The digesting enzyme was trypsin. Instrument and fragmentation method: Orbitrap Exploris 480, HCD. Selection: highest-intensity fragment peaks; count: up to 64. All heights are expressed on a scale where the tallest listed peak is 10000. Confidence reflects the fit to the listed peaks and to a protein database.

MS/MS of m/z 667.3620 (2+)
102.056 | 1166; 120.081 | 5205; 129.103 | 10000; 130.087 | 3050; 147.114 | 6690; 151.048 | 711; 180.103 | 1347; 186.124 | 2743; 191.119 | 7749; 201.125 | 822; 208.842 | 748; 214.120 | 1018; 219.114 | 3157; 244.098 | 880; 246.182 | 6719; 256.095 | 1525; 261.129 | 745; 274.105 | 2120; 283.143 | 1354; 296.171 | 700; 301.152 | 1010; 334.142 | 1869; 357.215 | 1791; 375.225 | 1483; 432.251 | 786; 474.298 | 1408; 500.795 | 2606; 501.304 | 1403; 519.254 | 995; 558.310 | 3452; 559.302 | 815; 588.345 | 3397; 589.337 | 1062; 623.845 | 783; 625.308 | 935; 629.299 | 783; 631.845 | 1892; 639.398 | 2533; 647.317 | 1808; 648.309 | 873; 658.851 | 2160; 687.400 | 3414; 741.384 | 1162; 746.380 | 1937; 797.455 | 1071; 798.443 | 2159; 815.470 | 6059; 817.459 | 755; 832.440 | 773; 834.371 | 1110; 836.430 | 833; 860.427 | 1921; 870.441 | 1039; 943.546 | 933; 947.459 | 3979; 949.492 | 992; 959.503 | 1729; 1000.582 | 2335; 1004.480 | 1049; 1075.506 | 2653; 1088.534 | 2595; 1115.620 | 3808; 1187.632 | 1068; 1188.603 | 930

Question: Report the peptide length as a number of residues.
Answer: 12 residues.

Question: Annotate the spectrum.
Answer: 147.114: y1 | 246.182: y2 | 375.225: y3 | 474.298: y4 | 588.345: y5 | 687.400: y6 | 815.470: y7 | 943.546: y8 | 1000.582: y9 | 500.795: y9(2+) | 1115.620: y10 | 558.310: y10(2+) | 631.845: y11(2+) | 219.114: b2 | 334.142: b3 | 519.254: b5 | 647.317: b6 | 746.380: b7 | 860.427: b8 | 959.503: b9 | 1088.534: b10 | 129.103: y1-H2O | 130.087: y1-NH3 | 357.215: y3-H2O | 797.455: y7-H2O | 798.443: y7-NH3 | 629.299: b6-H2O | 191.119: a2 | 832.440: a8 | 658.851: parent-NH3(2+) | 186.124: internal-GK | 214.120: internal-VN | 301.152: internal-DGK | 102.056: E immonium | 120.081: F immonium

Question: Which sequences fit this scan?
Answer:
  AFDGKQVNVEVK, 99%

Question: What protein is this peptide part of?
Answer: Uncharacterized protein (C3Y92_13510, A0A4P6HMC4, Solidesulfovibrio carbinolicus), residues 65 to 76.

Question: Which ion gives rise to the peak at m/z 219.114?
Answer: The peak at m/z 219.114 comes from b2, that is, the first 2 residues (AF), charge 1+.